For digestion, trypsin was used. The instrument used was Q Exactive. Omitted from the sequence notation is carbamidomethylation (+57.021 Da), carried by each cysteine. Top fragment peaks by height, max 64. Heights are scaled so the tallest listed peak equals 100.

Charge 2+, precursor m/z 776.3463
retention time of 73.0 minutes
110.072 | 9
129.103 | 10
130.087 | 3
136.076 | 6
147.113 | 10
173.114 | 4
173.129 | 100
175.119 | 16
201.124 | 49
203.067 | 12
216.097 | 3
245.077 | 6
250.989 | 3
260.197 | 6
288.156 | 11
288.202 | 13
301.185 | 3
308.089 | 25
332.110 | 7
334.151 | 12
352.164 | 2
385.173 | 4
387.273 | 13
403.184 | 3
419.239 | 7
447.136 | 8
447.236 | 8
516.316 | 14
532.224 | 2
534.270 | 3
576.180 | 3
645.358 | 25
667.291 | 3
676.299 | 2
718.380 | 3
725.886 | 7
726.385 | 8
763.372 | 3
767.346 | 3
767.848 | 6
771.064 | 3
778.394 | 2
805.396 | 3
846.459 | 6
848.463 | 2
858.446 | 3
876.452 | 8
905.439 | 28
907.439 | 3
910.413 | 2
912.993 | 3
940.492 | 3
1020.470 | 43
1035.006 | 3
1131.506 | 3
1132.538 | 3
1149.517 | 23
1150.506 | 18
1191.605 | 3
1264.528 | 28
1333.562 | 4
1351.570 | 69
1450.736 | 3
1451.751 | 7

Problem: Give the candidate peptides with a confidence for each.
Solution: SLSDEDEMEEVIR
Estimated probability: 0.99
Also possible: none close

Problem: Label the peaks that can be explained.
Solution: [(175.12, "y1"), (288.20, "y2"), (387.27, "y3"), (516.32, "y4"), (645.36, "y5"), (905.44, "y7"), (1020.47, "y8"), (1149.52, "y9"), (1264.53, "y10"), (1351.57, "y11"), (201.12, "b2"), (288.16, "b3"), (403.18, "b4"), (532.22, "b5"), (1131.51, "y9-18"), (1333.56, "y11-18"), (667.29, "y11-18(2+)"), (385.17, "b4-18"), (173.13, "a2"), (767.35, "prec-18(2+)"), (203.07, "internal SD"), (245.08, "internal DE"), (332.11, "internal SDE"), (447.14, "internal SDED")]

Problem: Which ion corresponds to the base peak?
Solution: Peak m/z 173.129 -> a2: the first 2 residues (SL), charge 1+, minus CO.